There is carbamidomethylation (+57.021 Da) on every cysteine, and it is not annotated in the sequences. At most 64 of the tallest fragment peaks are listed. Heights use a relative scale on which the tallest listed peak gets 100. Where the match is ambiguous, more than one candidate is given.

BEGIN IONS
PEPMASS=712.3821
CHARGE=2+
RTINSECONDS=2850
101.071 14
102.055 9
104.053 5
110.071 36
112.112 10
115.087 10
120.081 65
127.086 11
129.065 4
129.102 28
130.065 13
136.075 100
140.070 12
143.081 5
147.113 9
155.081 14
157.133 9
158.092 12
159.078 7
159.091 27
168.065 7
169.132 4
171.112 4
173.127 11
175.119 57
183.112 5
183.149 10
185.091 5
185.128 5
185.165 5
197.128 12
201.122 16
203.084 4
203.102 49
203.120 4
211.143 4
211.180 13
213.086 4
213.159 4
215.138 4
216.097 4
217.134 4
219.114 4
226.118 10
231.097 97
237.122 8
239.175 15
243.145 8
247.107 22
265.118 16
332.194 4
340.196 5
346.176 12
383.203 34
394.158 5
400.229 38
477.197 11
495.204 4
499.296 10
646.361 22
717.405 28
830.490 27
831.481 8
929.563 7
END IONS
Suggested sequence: TEYTVLAFVPGAR
Estimated confidence: firm
Modified residues: none; Chemical formula: C66H102N16O19; Monoisotopic mass: 1422.7507 Da; Intensity explained: 73%; Backbone bonds with an ion: 9 of 12; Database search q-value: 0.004; Precursor neutral mass: 1422.750 Da
Assignments: internal-GA-CO = 101.07, immonium E = 102.06, immonium F = 120.08, internal-PG-CO = 127.09, internal-GA = 129.07, immonium Y = 136.08, internal-PG = 155.08, internal-LA-CO = 157.13, y1-NH3 = 158.09, internal-VP-CO = 169.13, internal-TV-CO = 173.13, y1 = 175.12, internal-TV-H2O = 183.11, internal-LA = 185.13, internal-VL-CO = 185.17, internal-VP = 197.13, internal-TV = 201.12, a2 = 203.10, b2-H2O = 213.09, internal-VL = 213.16, internal-AF = 219.11, internal-PGA = 226.12, b2 = 231.10, internal-YT-CO = 237.12, internal-YT-H2O = 247.11, internal-YT = 265.12, internal-LAF = 332.19, y4-NH3 = 383.20, b3 = 394.16, y4 = 400.23, b4-H2O = 477.20, b4 = 495.20, y5 = 499.30, y6 = 646.36, y7 = 717.41, y8 = 830.49, y9 = 929.56

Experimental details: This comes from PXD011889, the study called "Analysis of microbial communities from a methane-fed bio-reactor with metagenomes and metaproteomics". Urea lysis with sonication, reduction/alkylation, two-step trypsin digestion, high-pH reverse-phase fractionation pooled into four fractions; nanoLC (EASY-nLC 1000) C18 gradient, NSI, Q Exactive Plus data-dependent MS/MS (top 20). Sample details: organism: bioreactor microbial community (Methylocystis, Pseudoxanthomonas, Meiothermus); treatment: methane with selenate as electron acceptor. Digest: trypsin. The fragmentation method was HCD, and the measurements were made on Q Exactive Plus.